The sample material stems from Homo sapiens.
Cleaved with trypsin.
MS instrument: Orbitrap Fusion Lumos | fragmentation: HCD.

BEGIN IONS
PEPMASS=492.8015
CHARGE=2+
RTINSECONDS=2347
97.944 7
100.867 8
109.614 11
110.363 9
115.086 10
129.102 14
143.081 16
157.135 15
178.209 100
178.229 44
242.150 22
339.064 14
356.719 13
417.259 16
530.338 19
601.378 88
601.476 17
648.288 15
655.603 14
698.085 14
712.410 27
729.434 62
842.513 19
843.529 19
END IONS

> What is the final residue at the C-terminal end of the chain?
R, arginine.

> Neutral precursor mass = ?
983.588 Da = 2 × (m/z − 1.00728).

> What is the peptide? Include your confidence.
AALQALK(gg)R, very strong, 99%

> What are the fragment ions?
a2 115.086
b2 143.081
int. LQ 242.150
y2 417.259
y3 530.338
y4 601.378
y5-NH3 712.410
y5 729.434
y6 842.513

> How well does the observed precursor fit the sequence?
The theoretical value, m/z 492.8011, yields a relative error of +0.8 ppm.